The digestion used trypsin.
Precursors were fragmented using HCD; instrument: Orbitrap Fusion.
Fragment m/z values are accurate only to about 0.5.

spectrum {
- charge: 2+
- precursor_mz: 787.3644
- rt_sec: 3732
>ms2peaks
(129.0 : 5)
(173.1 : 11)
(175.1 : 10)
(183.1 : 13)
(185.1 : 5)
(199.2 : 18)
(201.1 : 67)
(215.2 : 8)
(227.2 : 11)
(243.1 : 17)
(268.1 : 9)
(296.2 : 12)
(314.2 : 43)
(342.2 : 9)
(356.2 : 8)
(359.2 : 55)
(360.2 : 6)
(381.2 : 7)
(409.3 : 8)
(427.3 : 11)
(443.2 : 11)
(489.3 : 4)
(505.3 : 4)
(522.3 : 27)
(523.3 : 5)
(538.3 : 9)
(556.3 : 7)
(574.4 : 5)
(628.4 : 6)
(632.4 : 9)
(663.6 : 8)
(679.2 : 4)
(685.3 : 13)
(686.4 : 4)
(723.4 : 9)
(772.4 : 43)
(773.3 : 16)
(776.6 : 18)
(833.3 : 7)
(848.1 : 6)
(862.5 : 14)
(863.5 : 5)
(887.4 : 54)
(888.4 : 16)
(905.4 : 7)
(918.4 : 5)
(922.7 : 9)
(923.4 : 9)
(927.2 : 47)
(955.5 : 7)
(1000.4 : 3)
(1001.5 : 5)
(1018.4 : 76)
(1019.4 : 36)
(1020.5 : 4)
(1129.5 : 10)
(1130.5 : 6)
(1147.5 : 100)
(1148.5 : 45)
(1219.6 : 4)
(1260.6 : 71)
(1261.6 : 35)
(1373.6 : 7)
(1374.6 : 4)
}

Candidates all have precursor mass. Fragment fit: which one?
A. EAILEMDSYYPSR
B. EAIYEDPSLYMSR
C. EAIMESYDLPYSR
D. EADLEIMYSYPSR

Option A. The matched b and y ions number 15 for A, 9 for B, 9 for C and 6 for D.

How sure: high
Fragment assignments:
173.1 → a(2)
175.1 → y(1)
183.1 → b(2)-18
201.1 → b(2)
296.2 → b(3)-18
314.2 → b(3)
342.2 → y(3)-17
359.2 → y(3)
360.2 → y(3) isotope
409.3 → b(4)-18
427.3 → b(4)
505.3 → y(4)-17
522.3 → y(4)
523.3 → y(4) isotope
538.3 → b(5)-18
556.3 → b(5)
574.4 → y(9)^2+
685.3 → y(5)
686.4 → y(5) isotope
772.4 → y(6)
773.3 → y(6) isotope
887.4 → y(7)
888.4 → y(7) isotope
1000.4 → y(8)-18
1001.5 → y(8)-17
1018.4 → y(8)
1019.4 → y(8) isotope
1129.5 → y(9)-18
1147.5 → y(9)
1148.5 → y(9) isotope
1260.6 → y(10)
1261.6 → y(10) isotope
1373.6 → y(11)
1374.6 → y(11) isotope